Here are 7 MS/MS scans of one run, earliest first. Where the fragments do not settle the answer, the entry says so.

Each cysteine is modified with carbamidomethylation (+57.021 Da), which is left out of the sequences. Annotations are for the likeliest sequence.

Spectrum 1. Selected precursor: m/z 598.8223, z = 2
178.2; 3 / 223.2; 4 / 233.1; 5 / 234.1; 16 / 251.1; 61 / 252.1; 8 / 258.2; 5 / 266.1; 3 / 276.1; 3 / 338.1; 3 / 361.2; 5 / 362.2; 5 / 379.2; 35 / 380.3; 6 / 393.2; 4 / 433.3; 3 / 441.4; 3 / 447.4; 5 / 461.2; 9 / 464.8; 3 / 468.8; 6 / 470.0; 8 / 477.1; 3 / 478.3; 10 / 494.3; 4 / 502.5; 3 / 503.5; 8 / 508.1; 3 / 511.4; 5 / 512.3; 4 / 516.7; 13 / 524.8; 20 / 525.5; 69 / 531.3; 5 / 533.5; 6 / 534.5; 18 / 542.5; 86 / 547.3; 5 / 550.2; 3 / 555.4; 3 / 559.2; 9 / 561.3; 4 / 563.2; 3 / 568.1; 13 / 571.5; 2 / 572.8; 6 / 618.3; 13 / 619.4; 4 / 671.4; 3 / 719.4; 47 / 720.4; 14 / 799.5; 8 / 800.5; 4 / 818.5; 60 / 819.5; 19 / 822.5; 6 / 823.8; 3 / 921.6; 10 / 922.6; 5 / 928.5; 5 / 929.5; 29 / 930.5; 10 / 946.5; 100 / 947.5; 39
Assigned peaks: 223.2 a2, 233.1 b2-H2O, 251.1 b2, 258.2 y2-H2O, 276.1 y2, 361.2 b3-H2O, 362.2 b3-NH3, 379.2 b3, 380.3 b3 isotope, 461.2 b4-NH3, 478.3 b4, 525.5 b9++, 531.3 y4, 542.5 y9++, 561.3 b5-H2O, 618.3 y5, 619.4 y5 isotope, 719.4 y6, 720.4 y6 isotope, 818.5 y7, 819.5 y7 isotope, 822.5 b7, 921.6 b8, 922.6 b8 isotope, 928.5 y8-H2O, 929.5 y8-NH3, 930.5 y8-NH3 isotope, 946.5 y8, 947.5 y8 isotope
Sequences that fit:
1. IHQVTSRVQE, 99%
Intensity explained: 76% | Backbone bonds with an ion: 9 of 9 | From protein: Meiotically up-regulated protein C8C9.04 (SPAC8C9.04, O14273)

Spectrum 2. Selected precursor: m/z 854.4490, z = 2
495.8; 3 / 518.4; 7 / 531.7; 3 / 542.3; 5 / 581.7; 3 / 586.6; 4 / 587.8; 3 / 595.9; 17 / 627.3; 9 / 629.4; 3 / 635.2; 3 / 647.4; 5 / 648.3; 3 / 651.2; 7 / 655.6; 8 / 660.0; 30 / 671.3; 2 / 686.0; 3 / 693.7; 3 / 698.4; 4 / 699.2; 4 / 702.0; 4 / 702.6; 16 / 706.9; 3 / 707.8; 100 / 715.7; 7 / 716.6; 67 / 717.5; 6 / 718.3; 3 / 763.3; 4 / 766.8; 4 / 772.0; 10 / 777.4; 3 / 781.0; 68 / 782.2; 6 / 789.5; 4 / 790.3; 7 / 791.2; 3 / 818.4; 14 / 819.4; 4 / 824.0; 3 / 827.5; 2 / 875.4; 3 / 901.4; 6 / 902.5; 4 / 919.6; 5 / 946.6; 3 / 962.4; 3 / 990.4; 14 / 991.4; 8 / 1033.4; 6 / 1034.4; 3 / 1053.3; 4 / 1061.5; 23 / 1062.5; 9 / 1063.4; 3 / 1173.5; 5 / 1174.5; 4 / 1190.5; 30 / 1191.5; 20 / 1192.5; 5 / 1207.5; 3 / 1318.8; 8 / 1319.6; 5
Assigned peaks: 542.3 b4, 595.9 b10++, 627.3 a5, 647.4 y5, 648.3 y5 isotope, 655.6 b5, 660.0 b11++, 716.6 b12++, 781.0 b13++, 789.5 y7, 818.4 b6, 819.4 b6 isotope, 901.4 b7-H2O, 919.6 b7, 990.4 b8, 991.4 b8 isotope, 1061.5 b9, 1062.5 b9 isotope, 1173.5 b10-NH3, 1174.5 b10-NH3 isotope, 1190.5 b10, 1191.5 b10 isotope, 1318.8 b11, 1319.6 b11 isotope
Sequences that fit:
1. KREQLYTAAEKIEE, 50%
2. KREQIYTAAEKIEE, 50%

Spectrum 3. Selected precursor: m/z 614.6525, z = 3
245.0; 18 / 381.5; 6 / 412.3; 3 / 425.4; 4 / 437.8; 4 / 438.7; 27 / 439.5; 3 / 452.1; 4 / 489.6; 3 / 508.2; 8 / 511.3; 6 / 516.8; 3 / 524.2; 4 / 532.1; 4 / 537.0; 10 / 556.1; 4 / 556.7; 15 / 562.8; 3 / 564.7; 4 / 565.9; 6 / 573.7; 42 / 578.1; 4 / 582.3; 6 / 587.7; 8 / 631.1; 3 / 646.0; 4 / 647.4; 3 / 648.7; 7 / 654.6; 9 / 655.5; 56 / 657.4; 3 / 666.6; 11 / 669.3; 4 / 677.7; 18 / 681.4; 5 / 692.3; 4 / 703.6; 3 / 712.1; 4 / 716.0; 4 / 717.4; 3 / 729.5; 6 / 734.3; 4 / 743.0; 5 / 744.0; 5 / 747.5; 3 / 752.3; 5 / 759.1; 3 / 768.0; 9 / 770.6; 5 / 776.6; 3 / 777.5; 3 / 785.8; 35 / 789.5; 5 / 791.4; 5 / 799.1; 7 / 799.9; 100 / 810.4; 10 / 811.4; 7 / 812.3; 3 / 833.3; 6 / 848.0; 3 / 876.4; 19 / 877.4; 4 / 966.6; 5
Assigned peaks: 412.3 b4, 438.7 y8++, 511.3 b5, 537.0 y10++, 582.3 b6, 654.6 b14++, 666.6 y13++, 669.3 b7, 692.3 y6, 716.0 y14++, 876.4 y8, 877.4 y8 isotope, 966.6 b10
Sequences that fit:
1. ALQVVASTPVPSSAEEKE, 90%
Intensity explained: 18% | Backbone bonds with an ion: 8 of 17 | From protein: Mitochondrial import receptor subunit tom20 (tom20, O14225)

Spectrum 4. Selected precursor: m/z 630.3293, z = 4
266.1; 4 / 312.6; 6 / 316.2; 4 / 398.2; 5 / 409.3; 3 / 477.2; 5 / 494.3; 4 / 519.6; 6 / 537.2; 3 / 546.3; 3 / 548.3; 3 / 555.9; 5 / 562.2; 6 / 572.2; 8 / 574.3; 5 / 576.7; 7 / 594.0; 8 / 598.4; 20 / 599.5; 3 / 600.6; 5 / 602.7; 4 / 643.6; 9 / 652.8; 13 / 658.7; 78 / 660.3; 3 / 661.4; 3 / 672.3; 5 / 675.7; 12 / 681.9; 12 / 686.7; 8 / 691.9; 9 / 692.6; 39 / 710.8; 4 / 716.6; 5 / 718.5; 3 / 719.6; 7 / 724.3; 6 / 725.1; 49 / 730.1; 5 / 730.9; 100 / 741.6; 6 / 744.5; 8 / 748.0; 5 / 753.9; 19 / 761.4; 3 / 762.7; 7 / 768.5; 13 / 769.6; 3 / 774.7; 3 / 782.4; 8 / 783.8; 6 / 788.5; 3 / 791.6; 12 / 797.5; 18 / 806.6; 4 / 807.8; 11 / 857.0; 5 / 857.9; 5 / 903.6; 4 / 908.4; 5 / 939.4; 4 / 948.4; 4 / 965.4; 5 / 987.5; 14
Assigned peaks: 398.2 y3, 546.3 b5, 658.7 y17+++, 661.4 y11++, 725.1 y12++, 730.9 y19+++, 761.4 y6, 908.4 y7, 987.5 y17++ or b18-H2O++
Sequences that fit:
1. (ac)-SSIDTPANKLQAKTLFHPEHLE, 98%
Intensity explained: 39% | Backbone bonds with an ion: 7 of 21 | From protein: Probable phosphoadenosine phosphosulfate reductase (met16, Q10270)

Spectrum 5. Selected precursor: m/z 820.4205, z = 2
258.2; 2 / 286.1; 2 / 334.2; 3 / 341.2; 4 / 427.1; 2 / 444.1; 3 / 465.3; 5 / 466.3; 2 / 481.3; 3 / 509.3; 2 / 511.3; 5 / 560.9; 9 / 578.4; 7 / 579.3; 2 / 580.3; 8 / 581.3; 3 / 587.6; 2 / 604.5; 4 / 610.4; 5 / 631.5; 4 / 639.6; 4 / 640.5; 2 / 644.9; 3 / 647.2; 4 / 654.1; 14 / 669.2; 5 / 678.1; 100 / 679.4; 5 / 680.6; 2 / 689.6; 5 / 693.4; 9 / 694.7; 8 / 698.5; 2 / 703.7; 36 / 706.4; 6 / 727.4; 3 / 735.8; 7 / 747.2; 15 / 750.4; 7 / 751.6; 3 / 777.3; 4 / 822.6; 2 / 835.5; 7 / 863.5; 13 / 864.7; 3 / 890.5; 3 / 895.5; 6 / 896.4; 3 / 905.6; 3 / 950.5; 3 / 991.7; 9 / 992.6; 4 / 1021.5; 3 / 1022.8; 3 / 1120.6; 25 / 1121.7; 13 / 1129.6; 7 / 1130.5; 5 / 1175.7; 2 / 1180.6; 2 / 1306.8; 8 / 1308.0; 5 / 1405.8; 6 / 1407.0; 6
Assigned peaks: 258.2 a3, 286.1 b3, 334.2 y3, 511.3 b5, 560.9 b11++, 580.3 a6, 654.1 b12++, 678.1 y12++, 679.4 b7, 703.7 b13++, 747.2 b14++, 750.4 b8, 751.6 b8 isotope, 777.3 y6, 863.5 b9, 890.5 y7, 991.7 b10, 992.6 b10 isotope, 1120.6 b11, 1121.7 b11 isotope, 1129.6 y10, 1130.5 y10 isotope, 1306.8 b12, 1405.8 b13, 1407.0 b13 isotope
Sequences that fit:
1. GIDPKPAALQEWVSE, 99%
Intensity explained: 67% | Backbone bonds with an ion: 10 of 14 | From protein: Probable electron transfer flavoprotein subunit alpha, mitochondrial (SPAC27D7.06, P78790)

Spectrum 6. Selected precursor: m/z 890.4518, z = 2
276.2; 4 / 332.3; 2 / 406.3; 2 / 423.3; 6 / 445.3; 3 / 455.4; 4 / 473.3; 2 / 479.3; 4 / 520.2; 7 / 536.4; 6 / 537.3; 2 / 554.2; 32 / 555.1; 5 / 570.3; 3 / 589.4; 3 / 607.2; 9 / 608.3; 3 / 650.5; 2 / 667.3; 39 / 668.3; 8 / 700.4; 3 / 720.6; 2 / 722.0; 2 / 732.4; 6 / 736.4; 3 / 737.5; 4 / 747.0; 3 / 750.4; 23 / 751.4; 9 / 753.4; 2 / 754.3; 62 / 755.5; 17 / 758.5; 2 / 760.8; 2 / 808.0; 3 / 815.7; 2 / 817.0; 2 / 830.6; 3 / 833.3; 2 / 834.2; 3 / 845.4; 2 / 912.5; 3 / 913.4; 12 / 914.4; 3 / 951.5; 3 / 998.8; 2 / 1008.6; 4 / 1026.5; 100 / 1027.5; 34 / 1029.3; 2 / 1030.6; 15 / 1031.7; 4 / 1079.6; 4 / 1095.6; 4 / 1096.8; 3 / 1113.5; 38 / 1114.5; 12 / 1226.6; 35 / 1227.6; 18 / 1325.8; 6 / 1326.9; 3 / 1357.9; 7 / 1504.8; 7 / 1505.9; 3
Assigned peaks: 276.2 y2, 455.4 b5, 554.2 b6, 555.1 b6 isotope, 570.3 y4, 667.3 y5, 668.3 y5 isotope, 732.4 b8-H2O, 736.4 y6-H2O, 750.4 b8, 751.4 b8 isotope, 754.3 y6, 913.4 b9, 914.4 b9 isotope, 1008.6 b10-H2O, 1026.5 b10, 1027.5 b10 isotope, 1030.6 y8, 1031.7 y8 isotope, 1095.6 b11-H2O, 1113.5 b11, 1114.5 b11 isotope, 1226.6 y10, 1227.6 y10 isotope, 1325.8 y11, 1326.9 y11 isotope, 1504.8 b14, 1505.9 b14 isotope
Sequences that fit:
1. GGPDKVPVYISPFFQE, 99%
Intensity explained: 80% | Backbone bonds with an ion: 8 of 15 | From protein: Probable phosphatase SPAC5H10.03 (SPAC5H10.03, Q09676)

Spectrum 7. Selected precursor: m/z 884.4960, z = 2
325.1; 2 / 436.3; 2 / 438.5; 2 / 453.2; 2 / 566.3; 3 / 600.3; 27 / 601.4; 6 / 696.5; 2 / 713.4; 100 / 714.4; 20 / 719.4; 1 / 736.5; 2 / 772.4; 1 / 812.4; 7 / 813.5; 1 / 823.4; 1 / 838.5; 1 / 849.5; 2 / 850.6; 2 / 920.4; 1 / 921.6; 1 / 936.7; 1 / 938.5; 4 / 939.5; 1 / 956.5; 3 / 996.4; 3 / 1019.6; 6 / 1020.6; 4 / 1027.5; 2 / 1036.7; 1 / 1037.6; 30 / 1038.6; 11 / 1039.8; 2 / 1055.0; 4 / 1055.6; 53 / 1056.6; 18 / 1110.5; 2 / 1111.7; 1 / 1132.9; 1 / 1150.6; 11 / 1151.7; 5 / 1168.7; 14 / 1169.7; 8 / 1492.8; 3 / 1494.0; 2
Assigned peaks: 600.3 y5, 601.4 y5 isotope, 713.4 y6, 714.4 y6 isotope, 772.4 b8, 812.4 y7, 813.5 y7 isotope, 938.5 b10-H2O, 956.5 b10, 996.4 y9, 1037.6 b11-H2O, 1038.6 b11-H2O isotope, 1055.6 b11, 1056.6 b11 isotope, 1110.5 y10, 1111.7 y10 isotope, 1150.6 b12-H2O, 1168.7 b12, 1169.7 b12 isotope, 1492.8 b15, 1494.0 b15 isotope
Sequences that fit:
1. LTSVGSLNLAVLPNLQE, 90%
Intensity explained: 86% | Backbone bonds with an ion: 6 of 16 | From protein: Cell wall protein ecm33 (ecm33, O13960)

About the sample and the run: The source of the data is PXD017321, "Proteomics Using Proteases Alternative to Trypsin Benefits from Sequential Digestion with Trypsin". Origin (species): Schizosaccharomyces pombe OY26. Instrument: LTQ Orbitrap Elite; fragmentation: CID. Fragment tolerance: 0.5 m/z.